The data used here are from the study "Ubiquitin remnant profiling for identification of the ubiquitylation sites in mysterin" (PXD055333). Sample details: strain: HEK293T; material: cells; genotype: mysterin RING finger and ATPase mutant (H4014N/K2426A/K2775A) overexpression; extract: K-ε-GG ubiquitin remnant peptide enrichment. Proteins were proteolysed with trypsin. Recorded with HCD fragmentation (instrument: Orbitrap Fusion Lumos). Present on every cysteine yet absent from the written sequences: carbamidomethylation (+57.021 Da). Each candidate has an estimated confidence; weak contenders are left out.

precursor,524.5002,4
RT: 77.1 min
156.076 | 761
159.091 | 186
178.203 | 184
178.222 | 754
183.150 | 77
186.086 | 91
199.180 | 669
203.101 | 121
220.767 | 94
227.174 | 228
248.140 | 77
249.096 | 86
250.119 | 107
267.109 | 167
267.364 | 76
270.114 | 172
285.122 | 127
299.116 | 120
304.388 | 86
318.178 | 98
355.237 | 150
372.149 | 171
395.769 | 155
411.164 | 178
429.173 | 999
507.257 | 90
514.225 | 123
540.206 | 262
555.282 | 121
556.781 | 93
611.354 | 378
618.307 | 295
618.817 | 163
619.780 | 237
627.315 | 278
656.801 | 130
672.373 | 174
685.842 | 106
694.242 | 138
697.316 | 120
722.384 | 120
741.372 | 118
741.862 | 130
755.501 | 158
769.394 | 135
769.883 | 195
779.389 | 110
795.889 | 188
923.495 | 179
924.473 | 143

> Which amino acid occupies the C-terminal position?
Histidine, H.

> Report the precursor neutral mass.
Computed: 2093.972 Da. Method: (m/z − 1.00728) × 4.

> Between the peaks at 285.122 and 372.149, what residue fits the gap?
Measured gap 87.027 versus residue mass 87.032: a match to serine (S).

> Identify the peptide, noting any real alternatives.
LIQFHFHWGSLDGQGSEH
Estimated confidence: 99%

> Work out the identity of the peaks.
156.08  y1
285.12  y2
372.15  y3
429.17  y4
227.17  b2
355.24  b3
923.50  b7
555.28  b8++
627.32  b10++
741.37  b12++
769.88  b13++
267.11  y2-H2O
411.16  y4-H2O
540.21  y5-NH3
270.11  y5-H2O++
299.12  y6-NH3++
769.39  b6-NH3
618.31  b10-H2O++
199.18  a2
186.09  internal GQ
159.09  imm. W